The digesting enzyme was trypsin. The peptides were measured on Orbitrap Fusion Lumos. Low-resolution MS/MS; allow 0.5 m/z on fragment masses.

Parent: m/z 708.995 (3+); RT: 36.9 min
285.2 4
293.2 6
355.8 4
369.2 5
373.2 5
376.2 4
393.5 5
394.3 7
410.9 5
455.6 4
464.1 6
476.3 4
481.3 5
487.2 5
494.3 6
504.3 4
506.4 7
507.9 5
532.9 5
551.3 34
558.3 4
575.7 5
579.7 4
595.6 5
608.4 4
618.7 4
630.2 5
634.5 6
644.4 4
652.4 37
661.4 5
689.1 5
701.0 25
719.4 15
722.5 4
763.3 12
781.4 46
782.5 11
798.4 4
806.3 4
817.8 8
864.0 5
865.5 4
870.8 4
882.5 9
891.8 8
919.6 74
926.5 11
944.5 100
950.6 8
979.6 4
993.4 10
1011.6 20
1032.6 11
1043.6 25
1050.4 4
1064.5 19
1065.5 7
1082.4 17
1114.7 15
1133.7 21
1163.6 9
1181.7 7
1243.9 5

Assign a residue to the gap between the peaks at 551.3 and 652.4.
Between the peaks lies a gap of 101.1, matching threonine (T), for which the residue mass is 101.0.

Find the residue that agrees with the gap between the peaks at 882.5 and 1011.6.
Gap of 129.1 observed, consistent with residue mass 129.0 for glutamate (E).

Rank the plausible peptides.
QMLMASGYEAVYETGTAFR
Posterior probability: 99%

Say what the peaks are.
944.5: y8 | 781.4: y7 | 652.4: y6 | 551.3: y5 | 1043.6: y9 | 1011.6: b9 | 1064.5: b10-H2O | 1082.4: b10 | 719.4: b7 | 1114.7: y10 | 782.5: y7 isotope | 926.5: y8-H2O | 993.4: b9-H2O | 1163.6: b11-H2O | 882.5: b8 | 506.4: b9++ | 1181.7: b11 | 494.3: y4 | 373.2: b3 | 644.4: b6-H2O | 865.5: b8-NH3 | 504.3: b4

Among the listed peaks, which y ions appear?
y4, y5, y6, y7, y8, y9 and y10.

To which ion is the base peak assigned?
m/z 944.5 is labelled y8, which refers to the last 8 residues (YETGTAFR), charge 1+.

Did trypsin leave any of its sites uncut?
There are none.